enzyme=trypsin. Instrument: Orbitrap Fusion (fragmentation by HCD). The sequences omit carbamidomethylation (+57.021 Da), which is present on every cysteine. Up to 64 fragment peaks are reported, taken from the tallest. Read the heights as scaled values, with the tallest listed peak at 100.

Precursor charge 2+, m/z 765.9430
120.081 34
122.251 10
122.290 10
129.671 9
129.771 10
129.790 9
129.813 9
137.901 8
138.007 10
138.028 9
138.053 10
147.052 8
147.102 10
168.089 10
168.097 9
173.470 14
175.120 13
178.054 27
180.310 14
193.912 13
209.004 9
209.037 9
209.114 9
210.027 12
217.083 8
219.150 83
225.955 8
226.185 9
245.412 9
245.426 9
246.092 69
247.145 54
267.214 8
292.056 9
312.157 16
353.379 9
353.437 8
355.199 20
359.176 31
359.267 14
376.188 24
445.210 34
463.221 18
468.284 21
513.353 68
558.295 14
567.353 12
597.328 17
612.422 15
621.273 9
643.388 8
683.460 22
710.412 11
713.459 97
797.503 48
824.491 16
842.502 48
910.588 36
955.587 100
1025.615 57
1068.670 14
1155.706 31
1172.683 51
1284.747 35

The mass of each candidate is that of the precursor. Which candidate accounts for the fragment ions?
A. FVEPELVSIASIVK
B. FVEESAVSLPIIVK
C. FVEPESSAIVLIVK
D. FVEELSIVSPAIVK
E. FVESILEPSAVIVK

E fits best. Looking at matched b and y ions, we get 5 for A, 5 for B, 5 for C, 6 for D and 10 for E.

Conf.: 0.99
Fragment annotation:
m/z 955.587: y9
m/z 713.459: y7
m/z 219.150: a2
m/z 247.145: b2
m/z 842.502: y8
m/z 1284.747: y12
m/z 120.081: imm(F)
m/z 445.210: b4-H2O
m/z 1155.706: y11
m/z 376.188: b3
m/z 468.284: PSAVI internal
m/z 355.199: PSAV internal
m/z 463.221: b4
m/z 824.491: y8-H2O
m/z 1068.670: y10
m/z 359.267: y3
m/z 558.295: b5-H2O
m/z 567.353: PSAVIV internal
m/z 217.083: ES internal